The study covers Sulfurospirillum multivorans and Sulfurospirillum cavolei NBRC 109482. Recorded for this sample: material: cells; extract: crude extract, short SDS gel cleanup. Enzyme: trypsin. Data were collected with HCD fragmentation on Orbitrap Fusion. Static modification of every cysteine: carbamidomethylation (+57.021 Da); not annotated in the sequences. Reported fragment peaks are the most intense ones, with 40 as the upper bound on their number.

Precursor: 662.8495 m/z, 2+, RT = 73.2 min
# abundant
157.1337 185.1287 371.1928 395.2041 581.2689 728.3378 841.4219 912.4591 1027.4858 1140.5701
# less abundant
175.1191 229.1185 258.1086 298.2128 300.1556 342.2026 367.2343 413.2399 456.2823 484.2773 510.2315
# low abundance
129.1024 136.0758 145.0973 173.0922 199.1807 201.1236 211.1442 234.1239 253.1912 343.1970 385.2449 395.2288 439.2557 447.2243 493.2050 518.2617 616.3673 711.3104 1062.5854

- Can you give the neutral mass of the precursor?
  1323.684 Da, where the mass equals 2 times (m/z − 1.00728).

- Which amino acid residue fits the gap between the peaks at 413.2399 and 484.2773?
  The distance between the peaks is 71.0374, which fits the residue mass of alanine (A), 71.0371.

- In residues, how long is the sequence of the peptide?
  12 residues.

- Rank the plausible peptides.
  ALIDAIFADGYR
Match confidence: 0.99
Could also be: n/a

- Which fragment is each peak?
  * 728.3378 = y6
* 1027.4858 = y9
* 395.2041 = y3
* 841.4219 = y7
* 157.1337 = a2
* 185.1287 = b2
* 912.4591 = y8
* 1140.5701 = y10
* 581.2689 = y5
* 300.1556 = internal IDA
* 484.2773 = b5
* 229.1185 = internal ID
* 413.2399 = b4
* 510.2315 = y4
* 175.1191 = y1
* 456.2823 = a5
* 298.2128 = b3
* 342.2026 = internal LID
* 385.2449 = a4
* 201.1236 = internal ID-CO
* 447.2243 = internal DAIF
* 711.3104 = y6-NH3
* 395.2288 = b4-H2O
* 493.2050 = y4-NH3
* 136.0758 = Imm-Y